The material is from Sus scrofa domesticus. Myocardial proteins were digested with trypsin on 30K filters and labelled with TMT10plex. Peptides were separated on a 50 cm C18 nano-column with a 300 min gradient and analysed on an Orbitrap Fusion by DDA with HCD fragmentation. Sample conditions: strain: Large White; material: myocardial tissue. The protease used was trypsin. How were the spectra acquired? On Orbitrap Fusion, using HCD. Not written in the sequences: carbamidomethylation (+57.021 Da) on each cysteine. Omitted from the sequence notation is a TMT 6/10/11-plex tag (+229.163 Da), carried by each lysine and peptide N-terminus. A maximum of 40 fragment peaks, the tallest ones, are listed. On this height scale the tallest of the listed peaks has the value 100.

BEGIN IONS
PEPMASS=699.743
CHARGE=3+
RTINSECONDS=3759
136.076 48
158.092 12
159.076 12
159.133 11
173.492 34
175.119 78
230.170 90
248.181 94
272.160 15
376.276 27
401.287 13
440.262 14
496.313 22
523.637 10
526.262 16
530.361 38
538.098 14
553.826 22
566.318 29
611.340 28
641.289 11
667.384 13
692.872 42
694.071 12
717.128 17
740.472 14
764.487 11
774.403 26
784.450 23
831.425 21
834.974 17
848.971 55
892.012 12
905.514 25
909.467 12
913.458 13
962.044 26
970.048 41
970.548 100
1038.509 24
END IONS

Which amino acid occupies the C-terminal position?
Arginine (R)

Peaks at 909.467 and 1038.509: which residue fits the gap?
Between the peaks lies a gap of 129.042, matching glutamate (E), for which the residue mass is 129.043.

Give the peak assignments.
175.119: y(1) +R, 401.287: y(3) +LL, 909.467: y(7), 1038.509: y(8) +E, 530.361: b(3)++ +KKD, 784.450: b(7)++, 848.971: b(8)++ +E, 905.514: b(9)++ +L, 158.092: y(1)-NH3, 694.071: parent-NH3+++, 136.076: imm(Y), 230.170: whole tag

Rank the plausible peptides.
1. KKDESYEELLR | 0.99

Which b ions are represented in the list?
b3, b7, b8 and b9.

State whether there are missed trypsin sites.
Yes, 2: after K1 and K2.

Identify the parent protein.
Titin (A0A8D0P1X1), residues 1972 to 1982; number of other genes with the same peptide: 31.